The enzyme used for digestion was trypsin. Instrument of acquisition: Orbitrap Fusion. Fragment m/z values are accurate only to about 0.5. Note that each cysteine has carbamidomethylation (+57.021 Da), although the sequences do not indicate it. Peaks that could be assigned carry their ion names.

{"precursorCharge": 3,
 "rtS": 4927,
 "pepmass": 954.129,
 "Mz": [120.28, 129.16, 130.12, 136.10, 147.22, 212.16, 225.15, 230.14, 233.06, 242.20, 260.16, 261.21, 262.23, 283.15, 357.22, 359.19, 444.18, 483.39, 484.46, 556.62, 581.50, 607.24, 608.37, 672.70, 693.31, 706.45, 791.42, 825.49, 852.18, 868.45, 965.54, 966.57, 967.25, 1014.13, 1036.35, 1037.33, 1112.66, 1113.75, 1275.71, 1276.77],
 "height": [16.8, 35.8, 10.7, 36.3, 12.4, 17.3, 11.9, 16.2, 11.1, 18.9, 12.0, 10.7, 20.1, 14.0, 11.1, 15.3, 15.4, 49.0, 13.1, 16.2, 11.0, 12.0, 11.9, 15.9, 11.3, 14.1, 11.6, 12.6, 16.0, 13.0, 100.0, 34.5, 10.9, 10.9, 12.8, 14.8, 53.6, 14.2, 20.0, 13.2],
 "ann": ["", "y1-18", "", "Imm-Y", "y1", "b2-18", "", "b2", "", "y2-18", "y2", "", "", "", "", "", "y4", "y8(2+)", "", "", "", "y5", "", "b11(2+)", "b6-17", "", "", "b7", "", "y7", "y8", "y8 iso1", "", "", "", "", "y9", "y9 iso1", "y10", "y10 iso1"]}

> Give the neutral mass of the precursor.
(m/z − 1.00728) × 3 = 2859.365 Da.

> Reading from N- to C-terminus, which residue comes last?
Lysine, i.e. K.

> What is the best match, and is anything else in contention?
TKTYSEDNFEELQYFPNFYALLK (99%)

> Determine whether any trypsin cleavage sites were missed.
It contains 1, located after K2.

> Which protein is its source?
Secretogranin-3 (SCG3, Q8WXD2), residues 263 to 285.